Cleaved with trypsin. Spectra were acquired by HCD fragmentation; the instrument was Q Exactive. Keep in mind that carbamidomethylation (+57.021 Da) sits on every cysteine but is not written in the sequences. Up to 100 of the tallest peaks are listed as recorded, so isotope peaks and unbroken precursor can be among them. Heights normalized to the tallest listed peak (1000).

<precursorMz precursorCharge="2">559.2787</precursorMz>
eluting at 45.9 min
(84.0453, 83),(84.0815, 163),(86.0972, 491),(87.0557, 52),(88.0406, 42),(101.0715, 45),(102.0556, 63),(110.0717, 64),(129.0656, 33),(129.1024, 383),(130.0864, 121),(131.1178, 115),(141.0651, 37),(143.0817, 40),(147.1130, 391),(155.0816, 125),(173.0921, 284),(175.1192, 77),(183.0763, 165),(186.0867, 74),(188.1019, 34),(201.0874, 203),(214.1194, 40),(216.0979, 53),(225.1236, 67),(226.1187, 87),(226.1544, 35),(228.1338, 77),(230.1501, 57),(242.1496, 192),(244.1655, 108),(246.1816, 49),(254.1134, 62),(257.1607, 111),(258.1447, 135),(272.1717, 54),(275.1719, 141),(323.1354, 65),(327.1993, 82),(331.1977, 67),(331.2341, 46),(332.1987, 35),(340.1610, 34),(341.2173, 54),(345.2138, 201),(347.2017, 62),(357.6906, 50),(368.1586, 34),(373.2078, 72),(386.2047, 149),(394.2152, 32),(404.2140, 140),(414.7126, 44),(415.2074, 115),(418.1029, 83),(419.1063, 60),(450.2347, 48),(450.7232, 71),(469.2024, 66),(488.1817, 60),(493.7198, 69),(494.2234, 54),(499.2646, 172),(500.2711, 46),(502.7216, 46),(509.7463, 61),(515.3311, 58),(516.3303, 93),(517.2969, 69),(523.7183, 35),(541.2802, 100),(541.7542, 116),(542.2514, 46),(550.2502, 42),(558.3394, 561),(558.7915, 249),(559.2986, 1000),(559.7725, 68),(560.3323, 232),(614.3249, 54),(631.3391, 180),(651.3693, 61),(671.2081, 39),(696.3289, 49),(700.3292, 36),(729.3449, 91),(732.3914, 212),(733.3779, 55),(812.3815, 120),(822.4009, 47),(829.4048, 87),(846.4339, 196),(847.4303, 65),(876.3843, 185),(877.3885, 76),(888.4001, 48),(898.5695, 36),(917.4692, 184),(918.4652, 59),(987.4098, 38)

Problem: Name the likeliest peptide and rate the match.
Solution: EAANTNIEQK (very high, 99%)

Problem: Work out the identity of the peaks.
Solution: [(84.0453, "imm. E-H2O"), (84.0815, "imm. K-NH3"), (86.0972, "imm. L/I"), (87.0557, "imm. N"), (101.0715, "imm. Q"), (102.0556, "a1"), (129.1024, "y1-H2O"), (130.0864, "y1-NH3"), (143.0817, "AA internal"), (147.1130, "y1"), (173.0921, "a2"), (183.0763, "b2-H2O"), (186.0867, "AN internal"), (188.1019, "NT-CO internal"), (201.0874, "b2"), (216.0979, "NT internal"), (228.1338, "NI internal"), (254.1134, "b3-H2O"), (257.1607, "y2-H2O"), (258.1447, "y2-NH3"), (275.1719, "y2"), (357.6906, "y6-H2O^2"), (368.1586, "b4-H2O"), (386.2047, "y3-H2O"), (404.2140, "y3"), (414.7126, "y7-H2O^2"), (415.2074, "y7-NH3^2"), (450.2347, "y8-H2O^2"), (450.7232, "y8-NH3^2"), (469.2024, "b5-H2O"), (517.2969, "y4"), (631.3391, "y5"), (696.3289, "b7-H2O"), (732.3914, "y6"), (829.4048, "y7-NH3"), (846.4339, "y7"), (847.4303, "y7 M+1"), (917.4692, "y8"), (918.4652, "y8 M+1")]

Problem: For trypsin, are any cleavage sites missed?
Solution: No, none.

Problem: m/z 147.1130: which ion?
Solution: You are looking at y1 at m/z 147.1130, which corresponds to the last residue (K), charge 1+.

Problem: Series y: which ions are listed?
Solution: y1, y2, y3, y4, y5, y6, y7 and y8.